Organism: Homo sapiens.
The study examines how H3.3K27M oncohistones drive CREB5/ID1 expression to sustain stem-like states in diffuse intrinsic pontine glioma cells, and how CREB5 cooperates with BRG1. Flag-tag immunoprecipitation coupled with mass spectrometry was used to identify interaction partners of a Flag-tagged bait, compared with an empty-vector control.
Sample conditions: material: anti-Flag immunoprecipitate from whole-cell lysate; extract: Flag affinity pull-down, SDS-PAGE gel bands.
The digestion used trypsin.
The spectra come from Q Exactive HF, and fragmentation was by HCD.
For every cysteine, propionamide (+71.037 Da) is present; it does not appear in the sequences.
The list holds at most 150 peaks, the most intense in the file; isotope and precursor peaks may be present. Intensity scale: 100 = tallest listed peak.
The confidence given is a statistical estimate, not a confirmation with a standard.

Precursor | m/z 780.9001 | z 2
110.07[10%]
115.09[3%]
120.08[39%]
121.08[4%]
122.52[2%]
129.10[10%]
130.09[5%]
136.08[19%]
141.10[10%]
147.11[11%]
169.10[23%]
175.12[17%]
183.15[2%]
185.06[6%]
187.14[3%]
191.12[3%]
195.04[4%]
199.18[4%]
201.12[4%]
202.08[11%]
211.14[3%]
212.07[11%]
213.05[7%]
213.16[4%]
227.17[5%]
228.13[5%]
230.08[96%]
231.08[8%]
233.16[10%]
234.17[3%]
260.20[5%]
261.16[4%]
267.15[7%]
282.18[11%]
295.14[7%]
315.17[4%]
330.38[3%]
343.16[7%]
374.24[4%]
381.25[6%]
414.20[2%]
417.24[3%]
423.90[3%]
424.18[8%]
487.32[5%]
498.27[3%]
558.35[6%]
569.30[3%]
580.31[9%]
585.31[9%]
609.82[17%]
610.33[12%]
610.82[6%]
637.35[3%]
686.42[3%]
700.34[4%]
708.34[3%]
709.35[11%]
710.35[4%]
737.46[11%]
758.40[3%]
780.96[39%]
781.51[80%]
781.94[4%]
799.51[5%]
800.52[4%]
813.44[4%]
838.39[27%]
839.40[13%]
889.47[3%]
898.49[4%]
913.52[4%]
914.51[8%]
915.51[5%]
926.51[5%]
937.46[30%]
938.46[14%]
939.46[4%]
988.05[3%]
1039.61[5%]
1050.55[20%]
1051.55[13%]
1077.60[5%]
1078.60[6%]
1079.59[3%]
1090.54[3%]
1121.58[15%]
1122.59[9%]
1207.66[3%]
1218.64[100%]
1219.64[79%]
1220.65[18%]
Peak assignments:
  1218.64 y10
  230.08 b2
  1219.64 y10 13C
  937.46 y7
  838.39 y6
  169.10 int PA
  1050.55 y8
  136.08 Imm-Y
  1220.65 y10 13C2
  175.12 y1
  609.82 y10++
  1121.58 y9
  938.46 y7 13C
  1051.55 y8 13C
  610.33 y10++ 13C
  709.35 y5
  202.08 a2
  282.18 int IPA
  212.07 b2-H2O
  141.10 int PA-CO
  1122.59 y9 13C
  580.31 y4
  231.08 b2 13C
  343.16 b3
  213.05 b2-NH3
  381.25 int PALV
  610.82 y10++ 13C2
  228.13 int NI
  213.16 int LV
  710.35 y5 13C
  315.17 a3
  939.46 y7 13C2
  211.14 int IP
  417.24 y3
  183.15 int IP-CO
Possible identities: {"DNIPALVEEYLER": "99%"}
Modified residues: none | Precursor mass error: +1.6 ppm | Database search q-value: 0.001 | Precursor neutral mass: 1559.786 Da | Order taken from the database: D1-N2, L11-E12